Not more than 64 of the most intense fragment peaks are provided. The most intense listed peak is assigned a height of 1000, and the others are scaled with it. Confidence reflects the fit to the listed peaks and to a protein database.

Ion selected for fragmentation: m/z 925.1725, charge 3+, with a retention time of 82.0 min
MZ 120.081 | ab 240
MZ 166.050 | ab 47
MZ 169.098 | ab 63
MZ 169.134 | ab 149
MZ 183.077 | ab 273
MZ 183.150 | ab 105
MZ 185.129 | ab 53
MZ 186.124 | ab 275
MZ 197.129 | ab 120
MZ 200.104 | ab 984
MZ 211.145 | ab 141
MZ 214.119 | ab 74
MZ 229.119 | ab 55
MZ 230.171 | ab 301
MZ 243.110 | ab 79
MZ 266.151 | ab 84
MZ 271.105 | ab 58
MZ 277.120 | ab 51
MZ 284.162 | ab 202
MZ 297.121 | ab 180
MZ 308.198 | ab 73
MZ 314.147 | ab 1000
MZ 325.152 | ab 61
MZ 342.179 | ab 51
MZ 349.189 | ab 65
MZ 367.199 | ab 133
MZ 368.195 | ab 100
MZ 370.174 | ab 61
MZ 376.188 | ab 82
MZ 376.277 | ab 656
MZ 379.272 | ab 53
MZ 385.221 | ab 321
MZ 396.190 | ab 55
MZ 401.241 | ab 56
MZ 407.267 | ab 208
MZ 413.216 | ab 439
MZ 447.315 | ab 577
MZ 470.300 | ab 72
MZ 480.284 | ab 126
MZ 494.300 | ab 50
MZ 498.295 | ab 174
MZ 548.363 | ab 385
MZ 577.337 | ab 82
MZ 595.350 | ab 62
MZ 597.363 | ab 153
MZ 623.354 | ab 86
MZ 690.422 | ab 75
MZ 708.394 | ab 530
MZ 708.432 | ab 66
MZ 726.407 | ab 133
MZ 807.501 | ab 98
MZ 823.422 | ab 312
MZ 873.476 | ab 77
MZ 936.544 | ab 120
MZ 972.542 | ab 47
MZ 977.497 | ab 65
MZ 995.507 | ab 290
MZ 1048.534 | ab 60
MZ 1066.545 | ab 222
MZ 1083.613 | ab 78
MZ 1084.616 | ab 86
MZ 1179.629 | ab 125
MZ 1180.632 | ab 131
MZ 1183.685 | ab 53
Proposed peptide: AQNVPLPVSTLVEFVIAATDC[Carbamidomethyl]TAK[TMT6plex] (prob. 99%)
Modified residues: carbamidomethylation on C21 and a TMT 6/10/11-plex tag on K24
Mass error: +0.8 ppm
Protein: Alpha-2-HS-glycoprotein (Ahsg, P29699)
Protein positions: 188-211
Protein's organism: Mus musculus
Observed mass: 2772.496 Da
Ion assignments: immonium F 120.08, int VP-CO 169.13, b2-NH3 183.08, int PL-CO 183.15, int IA 185.13, int NV-CO 186.12, int VP 197.13, b2 200.10, int PL 211.15, int NV 214.12, int VE 229.12, intact tag 230.17, int QN 243.11, int PVS-H2O 266.15, int EF 277.12, int PVS 284.16, b3-NH3 297.12, int PLP 308.20, b3 314.15, int QNV 342.18, int VEF 376.19, y1 376.28, a4 385.22, b4-NH3 396.19, int VSTL 401.24, int VPLP 407.27, b4 413.22, y2 447.32, int PLPVS 494.30, int PVSTL 498.30, y3 548.36, int PLPVST 595.35, int PVSTLV 597.36, b6 623.35, y4 708.39, y5 823.42, y7-H2O 977.50, y7 995.51, y8-H2O 1048.53, y8 1066.55, y9 1179.63, y9 13C 1180.63

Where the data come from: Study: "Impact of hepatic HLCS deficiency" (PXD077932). The sample material stems from Mus musculus. Sample details: run type: fraction series; material: liver; genotype: Hlcs floxed; time: 24 h fasted; tmt mix: eGFP-injected control and iCre-injected Hlcs liver knockout; fraction: 12. The digest was prepared with trypsin. The instrument was Orbitrap Fusion Lumos, and the fragmentation method was HCD.